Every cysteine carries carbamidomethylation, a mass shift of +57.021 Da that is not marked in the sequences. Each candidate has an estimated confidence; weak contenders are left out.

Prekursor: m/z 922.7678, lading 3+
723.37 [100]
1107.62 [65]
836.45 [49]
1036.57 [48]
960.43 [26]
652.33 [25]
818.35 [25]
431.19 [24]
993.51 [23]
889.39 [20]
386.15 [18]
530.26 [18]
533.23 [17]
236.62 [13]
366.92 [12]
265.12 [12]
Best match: GCPAFDVAAACAGFTYALSIADQYVK (confidence 90%)
Mods: only the fixed ones
Elemental formula: C124H184N30O38S2
Precursor mass error: -0.5 ppm
Explained intensity: 87%
Backbone bonds with an ion: 9 of 25
Order not fixed by the main ion series: G1-A4, F5-A8, C11-Y16, L18-S19, D22-K26
Peak labels: y6 (723.37); y10 (1107.62); y7 (836.45); y9 (1036.57); b10 (960.43); y5 (652.33); b8 (818.35); int PAFD (431.19); b9 (889.39); b4 (386.15); int PAFDV (530.26); int TY (265.12)

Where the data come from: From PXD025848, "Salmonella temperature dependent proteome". The sample material stems from Salmonella enterica subsp. enterica serovar Typhimurium str. 14028S. Experimental condition: strain: 14028s (NCTC 12023); genotype: wild type; material: whole cell lysate; treatment: growth temperature 20 °C; medium: LB medium. The proteins underwent trypsin digestion. Data acquired on Q Exactive.